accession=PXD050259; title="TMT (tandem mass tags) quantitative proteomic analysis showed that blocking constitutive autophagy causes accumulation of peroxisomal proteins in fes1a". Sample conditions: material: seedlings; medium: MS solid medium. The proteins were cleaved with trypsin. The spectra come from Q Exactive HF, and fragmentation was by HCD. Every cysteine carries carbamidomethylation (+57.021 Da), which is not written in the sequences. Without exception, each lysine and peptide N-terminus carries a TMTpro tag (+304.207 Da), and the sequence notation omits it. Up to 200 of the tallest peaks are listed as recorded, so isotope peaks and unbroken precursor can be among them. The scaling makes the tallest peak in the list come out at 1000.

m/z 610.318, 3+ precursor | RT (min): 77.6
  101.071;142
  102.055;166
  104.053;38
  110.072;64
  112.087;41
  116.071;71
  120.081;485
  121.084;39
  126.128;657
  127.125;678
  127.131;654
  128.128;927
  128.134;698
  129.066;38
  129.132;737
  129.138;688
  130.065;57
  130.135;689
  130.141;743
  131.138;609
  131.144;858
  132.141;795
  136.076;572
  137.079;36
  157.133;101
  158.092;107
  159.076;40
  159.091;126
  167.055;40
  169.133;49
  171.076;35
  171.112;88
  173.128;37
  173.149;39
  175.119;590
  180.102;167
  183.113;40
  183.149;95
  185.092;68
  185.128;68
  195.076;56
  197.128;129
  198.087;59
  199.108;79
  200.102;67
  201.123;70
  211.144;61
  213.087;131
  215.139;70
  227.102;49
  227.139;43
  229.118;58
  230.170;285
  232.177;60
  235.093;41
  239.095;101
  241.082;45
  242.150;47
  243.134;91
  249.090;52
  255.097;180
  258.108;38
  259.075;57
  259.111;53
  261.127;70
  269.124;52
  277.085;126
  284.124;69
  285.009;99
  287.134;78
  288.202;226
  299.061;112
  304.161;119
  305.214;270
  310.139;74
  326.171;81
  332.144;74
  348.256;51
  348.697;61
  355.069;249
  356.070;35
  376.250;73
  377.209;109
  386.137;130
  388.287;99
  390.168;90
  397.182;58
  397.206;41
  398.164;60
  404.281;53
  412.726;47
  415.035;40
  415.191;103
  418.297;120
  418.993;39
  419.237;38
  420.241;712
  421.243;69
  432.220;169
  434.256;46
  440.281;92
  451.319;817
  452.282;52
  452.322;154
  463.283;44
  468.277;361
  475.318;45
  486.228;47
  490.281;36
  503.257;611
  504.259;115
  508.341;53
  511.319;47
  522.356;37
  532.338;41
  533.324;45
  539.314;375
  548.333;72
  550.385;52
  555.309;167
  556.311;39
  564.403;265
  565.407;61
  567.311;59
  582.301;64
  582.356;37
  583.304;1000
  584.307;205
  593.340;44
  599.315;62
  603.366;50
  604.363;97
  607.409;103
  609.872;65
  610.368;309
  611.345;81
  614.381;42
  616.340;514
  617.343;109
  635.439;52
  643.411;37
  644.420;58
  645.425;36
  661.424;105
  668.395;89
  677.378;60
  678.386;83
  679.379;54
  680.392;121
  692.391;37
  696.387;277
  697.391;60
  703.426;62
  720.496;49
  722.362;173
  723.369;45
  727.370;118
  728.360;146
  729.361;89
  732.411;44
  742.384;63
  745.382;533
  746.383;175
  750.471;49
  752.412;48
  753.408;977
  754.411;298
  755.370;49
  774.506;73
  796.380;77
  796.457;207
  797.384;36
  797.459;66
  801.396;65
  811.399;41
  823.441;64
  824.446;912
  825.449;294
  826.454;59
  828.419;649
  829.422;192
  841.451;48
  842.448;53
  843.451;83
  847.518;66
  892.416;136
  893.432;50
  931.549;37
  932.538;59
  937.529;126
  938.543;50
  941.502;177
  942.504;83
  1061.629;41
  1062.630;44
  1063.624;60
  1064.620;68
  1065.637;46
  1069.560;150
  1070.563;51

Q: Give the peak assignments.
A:
175.119 y1 +R
304.161 y2 +E
432.220 y3 +Q
503.257 y4 +A
616.340 y5 +L
745.382 y6 +E
892.416 y7 +M[Oxidation]
420.241 b1 +D
583.304 b2 +Y
696.387 b3 +I
753.408 b4 +G
824.446 b5 +A
937.529 b6 +L
158.092 y1-NH3
287.134 y2-NH3
415.191 y3-NH3
486.228 y4-NH3
599.315 y5-NH3
727.370 y6-H2O
728.360 y6-NH3
828.419 y7-CH4SO
941.502 y8-CH4SO
1069.560 y10-CH4SO
555.309 a2
668.395 a3
129.066 internal GA
157.133 internal AL-CO
171.112 internal IG
185.128 internal AL
200.102 internal AQ
215.139 internal EL-CO
242.150 internal IGA
243.134 internal EL
249.090 internal M[Oxidation]E-CO
258.108 internal QE
259.075 internal M[Oxidation]E-H2O
261.127 internal LM[Oxidation]
277.085 internal M[Oxidation]E
390.168 internal LM[Oxidation]E
101.071 immonium Q
102.055 immonium E
104.053 immonium M
112.087 immonium R-NH3
136.076 immonium Y
305.214 whole tag
126.128 reporter
127.125 reporter
127.131 reporter
128.128 reporter
128.134 reporter
129.132 reporter
129.138 reporter
130.135 reporter
130.141 reporter
131.138 reporter
131.144 reporter
132.141 reporter
137.079 immonium Y isotope
421.243 b1 isotope
504.259 y4 isotope
556.311 a2 isotope
584.307 b2 isotope
617.343 y5 isotope
697.391 b3 isotope
729.361 y6-NH3 isotope
746.383 y6 isotope
754.411 b4 isotope
825.449 b5 isotope
826.454 b5 2nd isotope
829.422 y7-CH4SO isotope
942.504 y8-CH4SO isotope
1070.563 y10-CH4SO isotope

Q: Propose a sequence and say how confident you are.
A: DYIGALM[Oxidation]ELAQER
ID confidence: 99%

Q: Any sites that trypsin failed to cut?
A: No site was missed.